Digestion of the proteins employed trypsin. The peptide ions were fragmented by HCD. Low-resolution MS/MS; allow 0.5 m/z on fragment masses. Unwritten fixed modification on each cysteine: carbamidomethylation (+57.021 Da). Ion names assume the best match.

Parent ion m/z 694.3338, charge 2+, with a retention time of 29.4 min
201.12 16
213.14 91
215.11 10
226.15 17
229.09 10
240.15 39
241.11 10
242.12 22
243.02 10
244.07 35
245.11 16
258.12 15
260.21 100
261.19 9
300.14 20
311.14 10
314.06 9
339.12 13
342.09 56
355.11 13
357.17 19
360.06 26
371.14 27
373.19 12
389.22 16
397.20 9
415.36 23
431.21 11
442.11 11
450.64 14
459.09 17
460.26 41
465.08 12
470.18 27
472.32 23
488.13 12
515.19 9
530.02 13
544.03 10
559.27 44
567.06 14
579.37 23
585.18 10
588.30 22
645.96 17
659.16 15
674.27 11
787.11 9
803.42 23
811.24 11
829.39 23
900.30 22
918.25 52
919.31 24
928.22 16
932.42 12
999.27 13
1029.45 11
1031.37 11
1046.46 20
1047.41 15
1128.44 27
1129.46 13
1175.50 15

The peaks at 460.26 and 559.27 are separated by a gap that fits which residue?
Gap: 99.01 | Match: valine (V) | Residue mass: 99.07

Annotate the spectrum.
- y2, 260.21
- b2, 213.14
- b3, 342.09
- y8, 918.25
- y5, 559.27
- y4, 460.26
- b4, 470.18
- b10, 1128.44
- y8 isotope, 919.31
- b7, 829.39
- y7, 803.42
- y10++, 588.30
- y2-H2O, 242.12
- y9, 1046.46
- y11++, 645.96
- y3, 389.22
- y9 isotope, 1047.41
- y10, 1175.50
- b10 isotope, 1129.46
- b7-H2O, 811.24
- y9-NH3, 1029.45
- y6, 674.27
- b5, 585.18
- a3, 314.06

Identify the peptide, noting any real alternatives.
  PDEKDEDVAEIK (confidence 99%)

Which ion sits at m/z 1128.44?
The ion observed at m/z 1128.44 is b10. It represents the first 10 residues (PDEKDEDVAE), charge 1+.

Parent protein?
Teichuronic acid biosynthesis protein TuaF (tuaF, O32269), residues 80 to 91.